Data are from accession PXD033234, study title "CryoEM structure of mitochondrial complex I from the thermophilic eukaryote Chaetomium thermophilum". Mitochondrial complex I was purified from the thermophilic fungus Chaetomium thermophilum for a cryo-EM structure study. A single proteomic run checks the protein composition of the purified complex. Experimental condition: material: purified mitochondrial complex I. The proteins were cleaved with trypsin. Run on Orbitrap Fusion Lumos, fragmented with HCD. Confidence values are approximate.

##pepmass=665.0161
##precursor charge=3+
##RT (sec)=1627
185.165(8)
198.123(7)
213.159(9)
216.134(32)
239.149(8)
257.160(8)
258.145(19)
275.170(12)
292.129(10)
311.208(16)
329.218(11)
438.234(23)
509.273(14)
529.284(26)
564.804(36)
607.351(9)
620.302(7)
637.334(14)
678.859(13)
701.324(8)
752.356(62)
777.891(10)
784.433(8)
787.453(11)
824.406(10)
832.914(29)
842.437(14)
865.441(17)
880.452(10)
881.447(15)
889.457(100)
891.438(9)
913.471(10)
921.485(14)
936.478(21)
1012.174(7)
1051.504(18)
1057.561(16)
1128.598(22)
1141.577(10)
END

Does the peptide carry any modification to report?
No, nothing to report.

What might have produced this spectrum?
* SKLVRQETDAIDQAYQK	almost certain, 99%

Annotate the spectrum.
internal LV-CO	185.165
b2-H2O	198.123
internal LV	213.159
b2	216.134
y2-H2O	257.160
y2-NH3	258.145
y2	275.170
internal YQ	292.129
b3-H2O	311.208
b3	329.218
y3	438.234
y4	509.273
b9(2+)	529.284
b10(2+)	564.804
y5-NH3	620.302
y5	637.334
b12(2+)	678.859
y6	752.356
y14-NH3(2+)	824.406
y14(2+)	832.914
y7	865.441
y15-H2O(2+)	880.452
y15(2+)	889.457
y8	936.478
y9	1051.504
b9	1057.561
b10	1128.598

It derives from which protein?
Vacuolar ATP synthase subunit e-like protein (CTHT_0012830, G0S198, Chaetomium thermophilum), residues 47 to 63.

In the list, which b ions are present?
b2, b3, b9, b10 and b12.

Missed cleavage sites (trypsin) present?
2 skipped, after K2 and R5.